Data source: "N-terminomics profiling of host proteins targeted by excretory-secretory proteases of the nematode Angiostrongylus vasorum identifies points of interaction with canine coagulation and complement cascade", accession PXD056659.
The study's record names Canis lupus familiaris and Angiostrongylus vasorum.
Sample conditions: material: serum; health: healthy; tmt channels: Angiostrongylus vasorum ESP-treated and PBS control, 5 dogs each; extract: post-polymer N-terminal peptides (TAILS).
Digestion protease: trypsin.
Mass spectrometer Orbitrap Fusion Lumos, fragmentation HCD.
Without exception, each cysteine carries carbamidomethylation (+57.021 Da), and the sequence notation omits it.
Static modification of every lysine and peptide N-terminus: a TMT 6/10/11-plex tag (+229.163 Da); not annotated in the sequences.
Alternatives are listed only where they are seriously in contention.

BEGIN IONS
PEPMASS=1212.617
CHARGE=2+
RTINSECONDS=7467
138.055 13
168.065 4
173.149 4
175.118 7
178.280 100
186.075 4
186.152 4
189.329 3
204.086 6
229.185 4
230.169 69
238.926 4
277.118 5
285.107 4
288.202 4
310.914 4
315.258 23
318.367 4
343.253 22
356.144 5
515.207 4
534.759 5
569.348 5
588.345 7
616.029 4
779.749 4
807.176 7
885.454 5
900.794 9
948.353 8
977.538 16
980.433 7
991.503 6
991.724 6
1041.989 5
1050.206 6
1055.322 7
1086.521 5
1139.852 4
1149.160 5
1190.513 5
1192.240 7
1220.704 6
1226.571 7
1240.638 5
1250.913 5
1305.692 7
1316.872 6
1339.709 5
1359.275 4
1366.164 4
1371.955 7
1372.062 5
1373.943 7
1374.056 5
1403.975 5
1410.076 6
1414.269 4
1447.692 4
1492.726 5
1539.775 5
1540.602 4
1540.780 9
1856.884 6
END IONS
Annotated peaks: 175.118 [y1], 588.345 [y6], 977.538 [y9], 1539.775 [y14], 343.253 [b1], 569.348 [b3], 885.454 [b7], 1086.521 [b9], 1447.692 [b12], 315.258 [a1], 230.169 [tag ion], 1540.780 [y14 M+1]
Proposed peptides:
#1 LPESGGDNSVFDIFELTGAAR: 90%
PTMs: only the fixed ones
Backbone bonds with an ion: 7 of 20
Precursor neutral mass: 2423.219 Da
Order taken from the database: P2-E3, S4-D7, N8-S9, V10-D12, I13-E15, L16-A20